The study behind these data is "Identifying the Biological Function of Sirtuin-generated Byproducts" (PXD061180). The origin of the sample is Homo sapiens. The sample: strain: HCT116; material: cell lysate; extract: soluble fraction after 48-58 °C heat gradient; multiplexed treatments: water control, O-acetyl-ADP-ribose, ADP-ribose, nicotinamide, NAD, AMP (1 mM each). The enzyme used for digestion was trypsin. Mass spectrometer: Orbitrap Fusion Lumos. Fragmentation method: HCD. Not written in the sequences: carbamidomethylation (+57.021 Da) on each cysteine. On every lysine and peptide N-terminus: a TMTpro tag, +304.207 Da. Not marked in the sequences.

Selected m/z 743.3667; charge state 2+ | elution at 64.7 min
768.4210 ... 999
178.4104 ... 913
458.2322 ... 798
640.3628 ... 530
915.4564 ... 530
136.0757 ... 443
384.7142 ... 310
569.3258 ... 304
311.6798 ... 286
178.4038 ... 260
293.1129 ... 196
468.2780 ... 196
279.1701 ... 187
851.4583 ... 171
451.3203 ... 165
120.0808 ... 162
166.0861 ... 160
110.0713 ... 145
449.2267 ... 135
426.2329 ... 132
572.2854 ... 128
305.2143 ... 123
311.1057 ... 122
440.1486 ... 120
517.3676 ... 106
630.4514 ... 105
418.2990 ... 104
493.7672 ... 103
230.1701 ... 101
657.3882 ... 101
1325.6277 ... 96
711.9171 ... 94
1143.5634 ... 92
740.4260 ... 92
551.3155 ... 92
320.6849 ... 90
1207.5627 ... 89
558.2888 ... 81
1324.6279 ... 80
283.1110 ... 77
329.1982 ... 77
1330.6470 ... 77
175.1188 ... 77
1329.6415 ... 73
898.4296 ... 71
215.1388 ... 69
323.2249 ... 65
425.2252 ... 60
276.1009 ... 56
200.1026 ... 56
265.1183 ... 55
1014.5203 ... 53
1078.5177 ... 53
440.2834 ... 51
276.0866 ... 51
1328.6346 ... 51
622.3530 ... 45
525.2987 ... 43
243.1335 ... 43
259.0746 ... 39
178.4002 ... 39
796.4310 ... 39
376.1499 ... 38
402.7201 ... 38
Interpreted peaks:
| m/z | ion |
|---|---|
| 768.4210 | b4 |
| 640.3628 | b3 |
| 915.4564 | b5 |
| 136.0757 | Y immonium |
| 569.3258 | b2 |
| 468.2780 | b1 |
| 279.1701 | y2 |
| 851.4583 | b5-CH4SO |
| 120.0808 | F immonium |
| 166.0861 | y1 |
| 305.2143 | tag ion |
| 440.1486 | int M[Oxidation]YE |
| 1143.5634 | b7-CH4SO |
| 740.4260 | a4 |
| 551.3155 | b2-H2O |
| 1207.5627 | b7 |
| 898.4296 | b5-NH3 |
| 1014.5203 | b6-CH4SO |
| 1078.5177 | b6 |
| 440.2834 | a1 |
| 622.3530 | b3-H2O |
Proposed sequence: YTAQM[Oxidation]YELF, very strong, 99%
Error: +0.4 ppm; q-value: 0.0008; From protein: Serine/threonine-protein phosphatase 5 (PPP5C, P53041)